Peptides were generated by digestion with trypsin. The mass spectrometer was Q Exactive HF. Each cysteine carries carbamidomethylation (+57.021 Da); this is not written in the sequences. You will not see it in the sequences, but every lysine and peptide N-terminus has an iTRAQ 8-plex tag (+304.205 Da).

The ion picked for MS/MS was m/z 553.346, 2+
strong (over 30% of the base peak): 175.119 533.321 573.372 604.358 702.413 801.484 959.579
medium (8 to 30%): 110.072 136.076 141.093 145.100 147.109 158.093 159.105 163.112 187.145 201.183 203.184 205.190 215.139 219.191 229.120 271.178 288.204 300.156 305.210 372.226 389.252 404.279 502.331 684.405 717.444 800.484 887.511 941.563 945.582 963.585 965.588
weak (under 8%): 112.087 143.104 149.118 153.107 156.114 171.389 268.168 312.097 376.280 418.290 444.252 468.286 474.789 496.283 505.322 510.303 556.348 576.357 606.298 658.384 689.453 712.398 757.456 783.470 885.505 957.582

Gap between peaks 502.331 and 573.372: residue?
Measured gap 71.041 versus residue mass 71.037: a match to alanine (A).

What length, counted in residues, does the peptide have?
Residue count: 7.

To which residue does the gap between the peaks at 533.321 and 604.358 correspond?
The gap comes to 71.037. The residue that fits is alanine (A), residue mass 71.037.

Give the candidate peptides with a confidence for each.
VEALTLR [99%]

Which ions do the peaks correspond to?
ion	m/z
y1	175.119
y2	288.204
y3	389.252
y4	502.331
y5	573.372
y6	702.413
b1	404.279
b2	533.321
b3	604.358
b4	717.444
y1-NH3	158.093
y2-NH3	271.178
y3-NH3	372.226
y5-NH3	556.348
y6-H2O	684.405
b5-H2O	800.484
a1	376.280
a2	505.322
a3	576.357
a4	689.453
int. LT-CO	187.145
int. LT	215.139
R-NH3 immonium	112.087
tag ion	305.210

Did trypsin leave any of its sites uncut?
No missed sites.

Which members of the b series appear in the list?
b1, b2, b3 and b4.

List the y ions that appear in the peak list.
y1, y2, y3, y4, y5 and y6.

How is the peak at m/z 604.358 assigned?
The ion at m/z 604.358 is b3, corresponding to the first 3 residues (VEA), charge 1+.